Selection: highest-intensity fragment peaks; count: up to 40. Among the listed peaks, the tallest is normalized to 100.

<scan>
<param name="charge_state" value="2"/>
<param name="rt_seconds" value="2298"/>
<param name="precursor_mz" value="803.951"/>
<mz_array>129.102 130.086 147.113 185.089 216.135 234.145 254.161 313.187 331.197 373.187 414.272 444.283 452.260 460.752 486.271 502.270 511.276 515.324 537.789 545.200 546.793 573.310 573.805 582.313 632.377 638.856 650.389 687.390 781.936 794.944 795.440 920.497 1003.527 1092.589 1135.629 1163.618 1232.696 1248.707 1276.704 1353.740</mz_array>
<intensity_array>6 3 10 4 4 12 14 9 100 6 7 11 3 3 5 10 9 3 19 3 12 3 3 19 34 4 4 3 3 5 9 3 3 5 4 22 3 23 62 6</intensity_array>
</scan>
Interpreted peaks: y1 +K at 147.11, y2 +S at 234.15, y3 +P at 331.20, y4 +L at 444.28, y5 +A at 515.32, y14 at 1353.74, b2 +PR at 254.16, b4 +PT at 452.26, b9 at 920.50, b9 2+ at 460.75, b10 2+ +T at 511.28, b11 +A at 1092.59, b11 2+ at 546.79, b12 +A at 1163.62, b12 2+ at 582.31, b13 +L at 1276.70, b13 2+ at 638.86, y1-H2O at 129.10, y1-NH3 at 130.09, y2-H2O at 216.14, y3-H2O at 313.19, b10-H2O at 1003.53, b10-H2O 2+ at 502.27, b11-H2O 2+ at 537.79, b12-H2O 2+ at 573.31, b12-NH3 2+ at 573.81, a12 at 1135.63, a13 at 1248.71, parent-H2O 2+ at 794.94, parent-NH3 2+ at 795.44
Call: PRPTPVNSATAALPSK
Posterior probability: 0.99
Chemical formula: C70H119N21O22; Calculated monoisotopic mass: 1605.8839 Da; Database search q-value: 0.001; From protein: Treacle protein (Tcof1, O08784); Residues: 105-120; Species: Mus musculus; Neutral mass: 1605.887 Da; Order not fixed by the main ion series: P1-R2, P3-T4, P5-A9

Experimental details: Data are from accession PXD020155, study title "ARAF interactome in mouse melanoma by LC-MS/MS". The biological source of the sample is Mus musculus. Conditions of this sample: strain: NRAS-mutated mouse melanoma cells; material: cultured melanoma cells; medium: HAM F-12 with 10% fetal bovine serum; extract: anti-ARAF immunoprecipitation, on-bead tryptic digest. The protease here was trypsin. For these measurements the instrument was Q Exactive HF-X and fragmentation was done by HCD.